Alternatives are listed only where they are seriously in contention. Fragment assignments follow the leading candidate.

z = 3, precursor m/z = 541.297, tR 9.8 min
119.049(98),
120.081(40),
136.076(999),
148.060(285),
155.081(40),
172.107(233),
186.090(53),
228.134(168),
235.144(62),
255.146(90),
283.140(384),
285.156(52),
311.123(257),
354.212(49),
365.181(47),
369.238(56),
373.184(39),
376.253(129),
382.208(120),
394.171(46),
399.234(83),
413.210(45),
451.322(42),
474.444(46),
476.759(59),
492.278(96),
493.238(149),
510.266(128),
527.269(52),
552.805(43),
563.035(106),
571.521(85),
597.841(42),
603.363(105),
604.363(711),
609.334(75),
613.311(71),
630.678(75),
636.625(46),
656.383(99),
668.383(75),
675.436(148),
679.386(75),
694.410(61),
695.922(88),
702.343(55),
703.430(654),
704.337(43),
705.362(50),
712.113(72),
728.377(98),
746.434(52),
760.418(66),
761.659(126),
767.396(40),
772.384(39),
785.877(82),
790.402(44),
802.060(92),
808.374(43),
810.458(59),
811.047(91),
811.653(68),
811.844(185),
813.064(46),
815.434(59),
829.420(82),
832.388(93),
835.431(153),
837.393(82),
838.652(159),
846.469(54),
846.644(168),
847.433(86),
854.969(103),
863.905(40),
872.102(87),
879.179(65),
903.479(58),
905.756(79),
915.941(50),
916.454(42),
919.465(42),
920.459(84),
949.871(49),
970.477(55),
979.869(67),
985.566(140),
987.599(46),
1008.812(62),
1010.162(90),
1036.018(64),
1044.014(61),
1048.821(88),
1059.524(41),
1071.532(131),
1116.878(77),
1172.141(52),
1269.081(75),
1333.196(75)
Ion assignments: 148.060 = y1 +E, 311.123 = y2 +Y, 919.465 = y8, 376.253 = b1 +(tmtpro)-A, 604.363 = b3 +ID, 703.430 = b4 +V, 985.566 = b7 +PGQ, 675.436 = a4, 283.140 = internal-PGQ, 285.156 = internal-GQV, 382.208 = internal-VPGQ, 510.266 = internal-PGQVQ, 609.334 = internal-PGQVQV, 136.076 = Imm-Y
Best hit: (tmtpro)-AIDVPGQVQVYE 99%
Modifications: a TMTpro tag on the N-terminus; Cleavages seen: 6 of 11; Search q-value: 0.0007; Taxon: Homo sapiens; Measured neutral mass: 1620.869 Da; Specificity: one end was not made by the enzyme

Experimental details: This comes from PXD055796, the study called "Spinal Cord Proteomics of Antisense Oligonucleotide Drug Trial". The sample originates from Homo sapiens. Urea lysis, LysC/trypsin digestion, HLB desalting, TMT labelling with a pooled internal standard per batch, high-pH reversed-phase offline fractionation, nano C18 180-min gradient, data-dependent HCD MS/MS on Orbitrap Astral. The sample: run type: fraction series; material: spinal cord tissue; extract: high-pH reversed-phase peptide fraction; fraction: 60. Digestion was done with trypsin. Mass spectrometer Orbitrap Astral, fragmentation HCD.